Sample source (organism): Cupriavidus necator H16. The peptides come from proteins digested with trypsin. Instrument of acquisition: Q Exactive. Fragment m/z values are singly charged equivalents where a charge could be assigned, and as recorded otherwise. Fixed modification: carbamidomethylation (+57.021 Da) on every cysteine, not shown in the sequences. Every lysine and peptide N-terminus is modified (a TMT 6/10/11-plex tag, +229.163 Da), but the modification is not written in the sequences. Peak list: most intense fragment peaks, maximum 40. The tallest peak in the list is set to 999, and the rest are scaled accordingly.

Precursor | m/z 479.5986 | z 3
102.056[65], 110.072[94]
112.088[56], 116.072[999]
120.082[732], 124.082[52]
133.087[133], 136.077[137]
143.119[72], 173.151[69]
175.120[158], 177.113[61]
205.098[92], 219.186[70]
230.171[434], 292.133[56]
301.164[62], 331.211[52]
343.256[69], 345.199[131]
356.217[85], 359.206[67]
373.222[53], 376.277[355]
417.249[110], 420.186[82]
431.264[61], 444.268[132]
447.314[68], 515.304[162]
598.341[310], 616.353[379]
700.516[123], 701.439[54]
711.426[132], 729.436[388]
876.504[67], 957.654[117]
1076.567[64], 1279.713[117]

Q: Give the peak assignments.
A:
116.072 → y1
120.082 → F immonium
205.098 → internal FG
230.171 → whole tag
292.133 → internal FGS
345.199 → b1
444.268 → b2
515.304 → b3
598.341 → b4-H2O
616.353 → b4
701.439 → a5
711.426 → b5-H2O
729.436 → b5
876.504 → b6

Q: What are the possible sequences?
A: DVATLFGSSTIP
Reliability: high, 99%
Could also be: none

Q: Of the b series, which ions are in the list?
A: b1, b2, b3, b4, b5 and b6.

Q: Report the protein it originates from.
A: Beta protein (H16_A0011, Q0KFQ8), residues 400 to 411.

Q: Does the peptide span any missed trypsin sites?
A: No missed sites.